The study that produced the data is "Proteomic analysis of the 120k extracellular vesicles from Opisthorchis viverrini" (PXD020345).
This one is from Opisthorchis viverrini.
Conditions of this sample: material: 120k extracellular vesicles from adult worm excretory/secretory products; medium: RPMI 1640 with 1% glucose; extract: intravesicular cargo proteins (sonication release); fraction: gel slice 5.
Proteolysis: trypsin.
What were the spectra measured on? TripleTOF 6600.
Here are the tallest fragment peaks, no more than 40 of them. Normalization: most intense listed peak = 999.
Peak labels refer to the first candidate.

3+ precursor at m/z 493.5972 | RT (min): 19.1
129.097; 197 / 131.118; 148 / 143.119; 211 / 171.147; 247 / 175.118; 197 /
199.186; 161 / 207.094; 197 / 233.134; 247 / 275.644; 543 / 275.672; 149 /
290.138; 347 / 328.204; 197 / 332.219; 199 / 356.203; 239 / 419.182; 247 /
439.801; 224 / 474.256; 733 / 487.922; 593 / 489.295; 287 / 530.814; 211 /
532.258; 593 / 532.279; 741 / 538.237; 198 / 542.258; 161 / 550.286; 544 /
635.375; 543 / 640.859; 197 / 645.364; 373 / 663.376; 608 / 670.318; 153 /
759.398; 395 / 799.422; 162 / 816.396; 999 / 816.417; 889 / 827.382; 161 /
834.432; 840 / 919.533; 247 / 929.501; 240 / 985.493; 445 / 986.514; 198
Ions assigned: 175.118 [y1+], 290.138 [y2+], 419.182 [y3+], 532.279 [y4+], 645.364 [y5+], 759.398 [y6+], 816.417 [y7+], 929.501 [y8+], 986.514 [y9+], 356.203 [b3+], 550.286 [b5+], 275.644 [b5++], 663.376 [b6+], 834.432 [b8+], 474.256 [b9++], 530.814 [b10++], 799.422 [y7-NH3+], 328.204 [a3+], 635.375 [a6+], 487.922 [prec-NH3+++]
Top hit: RQAHGIGNILEDR
Confidence: very high
Elemental formula: C61H103N23O20
Precursor error: -3.5 ppm
Protein: Trematode PH-like domain-containing protein (T265_08367, A0A074Z9A9)
Protein's organism: Opisthorchis viverrini
Order not shown by the fragments: R1-A3